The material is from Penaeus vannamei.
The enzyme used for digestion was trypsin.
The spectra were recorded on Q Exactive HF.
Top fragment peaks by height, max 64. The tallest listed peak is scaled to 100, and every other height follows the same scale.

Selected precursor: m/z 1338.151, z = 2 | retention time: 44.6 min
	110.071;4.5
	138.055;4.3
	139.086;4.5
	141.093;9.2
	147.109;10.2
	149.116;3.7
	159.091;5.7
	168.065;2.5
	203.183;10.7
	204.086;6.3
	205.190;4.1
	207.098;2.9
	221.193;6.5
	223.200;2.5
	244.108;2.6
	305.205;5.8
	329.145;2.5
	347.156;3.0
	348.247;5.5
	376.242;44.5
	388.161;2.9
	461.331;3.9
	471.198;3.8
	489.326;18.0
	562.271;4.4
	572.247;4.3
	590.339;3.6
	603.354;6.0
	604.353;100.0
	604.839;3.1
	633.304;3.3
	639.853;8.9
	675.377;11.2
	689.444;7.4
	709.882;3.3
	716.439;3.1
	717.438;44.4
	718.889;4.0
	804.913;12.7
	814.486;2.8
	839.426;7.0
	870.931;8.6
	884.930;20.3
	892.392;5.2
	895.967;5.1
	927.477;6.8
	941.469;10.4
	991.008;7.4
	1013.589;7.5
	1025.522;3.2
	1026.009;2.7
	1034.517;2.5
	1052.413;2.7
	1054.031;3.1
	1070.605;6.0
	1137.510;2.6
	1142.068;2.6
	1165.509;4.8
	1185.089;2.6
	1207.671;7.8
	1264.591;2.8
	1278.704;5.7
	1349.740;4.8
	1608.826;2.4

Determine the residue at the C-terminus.
That is serine (S).

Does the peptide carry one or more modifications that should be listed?
Affirmative: an iTRAQ 8-plex tag on the N-terminus and carbamidomethylation on C15.

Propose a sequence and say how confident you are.
- (itraq8)-AIDIPAQGHAASGDC(cam)IVSGWGTTS: confident

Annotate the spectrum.
| m/z | ion |
|---|---|
| 604.353 | b3 |
| 376.242 | b1 |
| 717.438 | b4 |
| 884.930 | b15++ |
| 489.326 | b2 |
| 804.913 | b14++ |
| 941.469 | b16++ |
| 1207.671 | b9 |
| 1013.589 | b7 |
| 991.008 | b17++ |
| 689.444 | a4 |
| 1070.605 | b8 |
| 1278.704 | b10 |
| 159.091 | immonium W |
| 348.247 | a1 |
| 1349.740 | b11 |
| 110.071 | immonium H |
| 562.271 | int. PAQGHA |
| 718.889 | b12++ |
| 461.331 | a2 |
| 709.882 | b12-H2O++ |
| 1025.522 | b18-H2O++ |
| 1054.031 | b19-H2O++ |
| 347.156 | y4-H2O |
| 207.098 | y2 |
| 388.161 | int. SGWG |
| 814.486 | b5 |
| 1026.009 | b18-NH3++ |
| 244.108 | int. GW |
| 1034.517 | b18++ |
| 1608.826 | b14 |

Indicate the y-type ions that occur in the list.
y2.

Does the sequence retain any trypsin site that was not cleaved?
The peptide contains none.

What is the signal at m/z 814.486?
The peak at m/z 814.486 is assigned to b5, which represents the first 5 residues (AIDIP), charge 1+.

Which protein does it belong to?
Trypsin (C7M84_012957, A0A3R7M720), residues 144 to 167 (other genes whose proteins hold it: 6).